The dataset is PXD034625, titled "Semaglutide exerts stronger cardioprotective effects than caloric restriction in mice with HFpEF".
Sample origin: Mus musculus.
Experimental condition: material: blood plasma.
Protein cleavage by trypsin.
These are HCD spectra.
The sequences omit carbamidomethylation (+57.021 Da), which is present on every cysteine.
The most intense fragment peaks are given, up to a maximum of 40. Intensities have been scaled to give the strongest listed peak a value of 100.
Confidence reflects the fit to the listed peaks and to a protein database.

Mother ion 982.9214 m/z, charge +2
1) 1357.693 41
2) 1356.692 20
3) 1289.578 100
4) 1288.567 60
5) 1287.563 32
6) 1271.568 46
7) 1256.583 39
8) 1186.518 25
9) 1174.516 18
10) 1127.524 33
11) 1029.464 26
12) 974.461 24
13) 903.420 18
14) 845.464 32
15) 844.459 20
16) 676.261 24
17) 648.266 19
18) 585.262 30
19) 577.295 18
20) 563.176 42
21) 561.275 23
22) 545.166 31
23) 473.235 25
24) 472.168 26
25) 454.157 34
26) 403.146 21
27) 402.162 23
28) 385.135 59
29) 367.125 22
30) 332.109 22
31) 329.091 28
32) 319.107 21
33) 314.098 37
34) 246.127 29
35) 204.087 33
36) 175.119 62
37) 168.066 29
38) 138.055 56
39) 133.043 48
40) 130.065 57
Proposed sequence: EDSACIPW(+31.99)AYYSTVDR (0.90)
Modified residues: dioxidation on W8; Elemental formula: C85H121N21O31S; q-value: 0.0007; Organism: Mus musculus
Fragment ions: {"y1": 175.119, "y5": 577.295, "y7": 903.420, "y8": 974.461, "y10": 1289.578, "b3": 332.109, "b4": 403.146, "b5": 563.176, "b6": 676.261, "y4-17": 473.235, "y9-18": 1174.516, "y10-18": 1271.568, "b3-18": 314.098, "b4-18": 385.135, "b5-18": 545.166, "a6": 648.266, "int(SAC)": 319.107, "C(cam) immonium": 133.043}